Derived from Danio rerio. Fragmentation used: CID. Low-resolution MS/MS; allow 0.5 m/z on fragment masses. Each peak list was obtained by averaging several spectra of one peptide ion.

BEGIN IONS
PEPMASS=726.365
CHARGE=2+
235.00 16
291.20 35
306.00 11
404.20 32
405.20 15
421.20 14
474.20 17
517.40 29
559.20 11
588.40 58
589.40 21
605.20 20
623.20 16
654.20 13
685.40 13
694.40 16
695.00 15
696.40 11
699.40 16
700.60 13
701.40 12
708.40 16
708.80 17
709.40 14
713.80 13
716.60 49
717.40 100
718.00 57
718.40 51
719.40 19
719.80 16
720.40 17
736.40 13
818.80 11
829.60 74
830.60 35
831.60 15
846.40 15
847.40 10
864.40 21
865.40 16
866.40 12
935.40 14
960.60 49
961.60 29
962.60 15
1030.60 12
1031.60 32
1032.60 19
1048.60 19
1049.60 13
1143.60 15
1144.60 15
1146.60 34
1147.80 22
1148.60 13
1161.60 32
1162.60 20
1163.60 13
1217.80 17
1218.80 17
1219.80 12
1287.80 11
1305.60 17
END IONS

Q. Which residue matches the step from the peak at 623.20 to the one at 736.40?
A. The match is leucine or isoleucine (L/I): gap 113.20, residue mass 113.08.

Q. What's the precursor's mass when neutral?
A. The m/z less the proton mass (1.00728), all multiplied by 2, is 1450.715 Da.

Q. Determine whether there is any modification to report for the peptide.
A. Yes, record oxidation on M1.

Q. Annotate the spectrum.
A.
717.40 → precursor-18^2
829.60 → y8
588.40 → y6
960.60 → y9
716.60 → y7
291.20 → y3
830.60 → y8 M+1
1146.60 → y11
404.20 → y4
1031.60 → y10
1161.60 → b11
961.60 → y9 M+1
517.40 → y5
864.40 → b8
589.40 → y6 M+1
605.20 → b6-18
1162.60 → b11 M+1
1048.60 → b10
1032.60 → y10 M+1
1217.80 → y12
1305.60 → b13
474.20 → b5-18
623.20 → b6
235.00 → b2
699.40 → y7-17
1144.60 → b11-17
846.40 → b8-18
1143.60 → b11-18
935.40 → b9
421.20 → b4
1049.60 → b10 M+1
736.40 → b7
1030.60 → b10-18
306.00 → b3

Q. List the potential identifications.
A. M(+15.99)SADAMLQALLGSK [99%]

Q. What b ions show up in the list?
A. b2, b3, b4, b6, b7, b8, b9, b10, b11 and b13.

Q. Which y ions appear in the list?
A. y3, y4, y5, y6, y7, y8, y9, y10, y11 and y12.